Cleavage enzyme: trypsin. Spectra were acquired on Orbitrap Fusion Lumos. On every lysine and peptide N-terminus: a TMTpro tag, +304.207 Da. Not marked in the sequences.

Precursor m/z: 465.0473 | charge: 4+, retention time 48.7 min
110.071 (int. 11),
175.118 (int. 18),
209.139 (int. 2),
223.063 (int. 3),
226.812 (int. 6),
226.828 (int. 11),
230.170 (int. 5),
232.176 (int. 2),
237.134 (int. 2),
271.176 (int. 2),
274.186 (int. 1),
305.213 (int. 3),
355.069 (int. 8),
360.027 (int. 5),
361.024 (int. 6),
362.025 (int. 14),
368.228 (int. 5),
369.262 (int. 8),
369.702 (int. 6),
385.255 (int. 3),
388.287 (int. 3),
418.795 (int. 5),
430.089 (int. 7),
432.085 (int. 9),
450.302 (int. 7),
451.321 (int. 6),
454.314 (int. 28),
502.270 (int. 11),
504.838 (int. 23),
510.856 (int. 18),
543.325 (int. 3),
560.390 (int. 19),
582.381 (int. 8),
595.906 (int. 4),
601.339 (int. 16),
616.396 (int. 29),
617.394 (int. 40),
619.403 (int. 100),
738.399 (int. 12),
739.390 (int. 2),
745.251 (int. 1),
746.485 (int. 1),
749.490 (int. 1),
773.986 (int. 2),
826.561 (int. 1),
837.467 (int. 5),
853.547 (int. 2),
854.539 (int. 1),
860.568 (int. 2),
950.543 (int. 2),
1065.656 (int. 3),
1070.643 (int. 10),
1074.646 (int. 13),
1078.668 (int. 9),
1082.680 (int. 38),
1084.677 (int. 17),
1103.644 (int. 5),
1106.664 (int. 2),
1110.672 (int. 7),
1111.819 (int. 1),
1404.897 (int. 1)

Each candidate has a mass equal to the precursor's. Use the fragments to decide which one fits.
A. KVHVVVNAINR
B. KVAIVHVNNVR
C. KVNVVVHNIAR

B

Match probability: 99%
Peak assignments: 175.118 y1, 274.186 y2, 502.270 y4, 601.339 y5, 738.399 y6, 369.702 y6^2, 837.467 y7, 950.543 y8, 369.262 b1^2, 418.795 b2^2, 454.314 b3^2, 510.856 b4^2, 560.390 b5^2, 110.071 Imm-H, 305.213 whole tag